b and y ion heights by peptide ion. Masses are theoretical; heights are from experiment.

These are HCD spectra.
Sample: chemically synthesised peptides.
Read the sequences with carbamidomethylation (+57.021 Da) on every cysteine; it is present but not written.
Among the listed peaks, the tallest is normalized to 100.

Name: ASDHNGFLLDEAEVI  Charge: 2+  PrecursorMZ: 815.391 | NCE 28
(132.102 16) [y1] (231.170 69) [y2] (360.213 8) [y3] (478.235 11) [b9(2+)] (525.205 17) [b5]
(535.749 37) [b10(2+)] (600.270 97) [b11(2+)] (635.789 64) [b12(2+)] (700.310 66) [b13(2+)] (729.295 29) [b7]
(842.379 59) [b8] (955.463 69) [b9] (1070.490 38) [b10] (1199.533 41) [b11] (1270.570 39) [b12]
(1399.612 100) [b13]

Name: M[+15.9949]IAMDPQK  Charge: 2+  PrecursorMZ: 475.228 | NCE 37
(147.113 12) [y1] (244.129 4) [y4(2+)] (261.127 14) [b2] (275.171 7) [y2] (332.164 11) [b3]
(372.224 100) [y3] (401.710 1) [y7(2+)] (487.251 9) [y4] (578.231 2) [b5] (618.292 6) [y5]
(689.329 28) [y6] (802.413 4) [y7]

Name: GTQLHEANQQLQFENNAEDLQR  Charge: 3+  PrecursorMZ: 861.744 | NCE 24
(159.076 2) [b2] (175.119 24) [y1] (287.135 4) [b3] (303.178 23) [y2] (400.219 3) [b4]
(416.262 20) [y3] (426.204 4) [b8(2+)] (480.231 5) [y8(2+)] (490.233 28) [b9(2+)] (531.289 36) [y4]
(537.278 6) [b5] (544.752 4) [y9(2+)] (554.263 77) [b10(2+)] (610.805 67) [b11(2+)] (618.286 25) [y10(2+)]
(660.331 42) [y5] (666.321 34) [b6] (674.834 42) [b12(2+)] (682.315 19) [y11(2+)] (731.368 43) [y6]
(737.358 18) [b7] (738.857 13) [y12(2+)] (748.368 31) [b13(2+)] (802.887 4) [y13(2+)] (812.889 14) [b14(2+)]
(845.411 37) [y7] (851.401 21) [b8] (866.916 3) [y14(2+)] (869.911 10) [b15(2+)] (923.938 2) [y15(2+)]
(926.932 10) [b16(2+)] (959.454 76) [y8] (959.456 76) [y16(2+)] (962.451 14) [b17(2+)] (979.459 28) [b9]
(1026.972 3) [b18(2+)] (1084.486 4) [b19(2+)] (1088.497 71) [y9] (1092.507 2) [y18(2+)] (1107.518 41) [b10]
(1141.028 4) [b20(2+)] (1205.057 2) [b21(2+)] (1220.602 40) [b11] (1235.565 100) [y10] (1348.660 26) [b12]
(1363.624 44) [y11] (1476.708 11) [y12] (1495.729 2) [b13] (1624.771 3) [b14]

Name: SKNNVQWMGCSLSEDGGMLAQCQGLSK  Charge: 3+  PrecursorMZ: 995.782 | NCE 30
(147.113 12) [y1] (216.134 10) [b2] (234.145 38) [y2] (404.250 28) [y4] (532.309 9) [y5]
(543.289 9) [b5] (671.347 13) [b6] (692.340 50) [y6] (820.398 41) [y7] (857.426 9) [b7]
(891.435 100) [y8] (988.467 25) [b8] (1004.519 70) [y9] (1192.581 10) [y11] (1249.603 28) [y12]
(1364.630 11) [y13]

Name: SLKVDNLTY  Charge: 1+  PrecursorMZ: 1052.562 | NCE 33
(201.123 8) [b2] (283.129 7) [y2] (329.218 25) [b3] (396.213 3) [y3] (428.287 100) [b4]
(543.314 78) [b5] (657.357 32) [b6] (724.351 3) [y6] (770.441 58) [b7] (852.446 23) [y7]
(871.488 22) [b8]

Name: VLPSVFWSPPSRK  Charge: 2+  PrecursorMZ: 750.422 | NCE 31
(147.113 12) [y1] (213.160 18) [b2] (584.352 50) [y5] (644.346 100) [y11(2+)] (671.383 51) [y6]
(700.888 12) [y12(2+)] (857.463 39) [y7] (1004.531 56) [y8] (1190.632 12) [y10] (1287.684 33) [y11]

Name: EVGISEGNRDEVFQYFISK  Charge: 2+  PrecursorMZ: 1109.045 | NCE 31
(147.113 21) [y1] (229.118 5) [b2] (234.145 100) [y2] (286.140 14) [b3] (347.229 58) [y3]
(399.224 5) [b4] (494.297 54) [y4] (593.770 3) [b11(2+)] (643.305 5) [b12(2+)] (657.361 32) [y5]
(716.839 13) [b13(2+)] (773.388 4) [y12(2+)] (780.868 51) [b14(2+)] (785.419 11) [y6] (801.899 4) [y13(2+)]
(862.400 31) [b15(2+)] (932.488 15) [y7] (935.934 4) [b16(2+)] (994.989 11) [y17(2+)] (1031.556 4) [y8]
(1044.523 9) [y18(2+)] (1057.491 17) [b10] (1186.533 14) [b11] (1285.602 23) [b12] (1432.670 23) [b13]
(1560.729 15) [b14]

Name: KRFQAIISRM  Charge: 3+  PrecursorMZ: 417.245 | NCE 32
(150.058 13) [y1] (216.640 5) [b3(2+)] (393.191 38) [y3] (432.272 5) [b3] (506.276 100) [y4]
(560.330 9) [b4] (561.316 5) [y9(2+)] (619.360 24) [y5] (631.367 24) [b5] (690.397 9) [y6]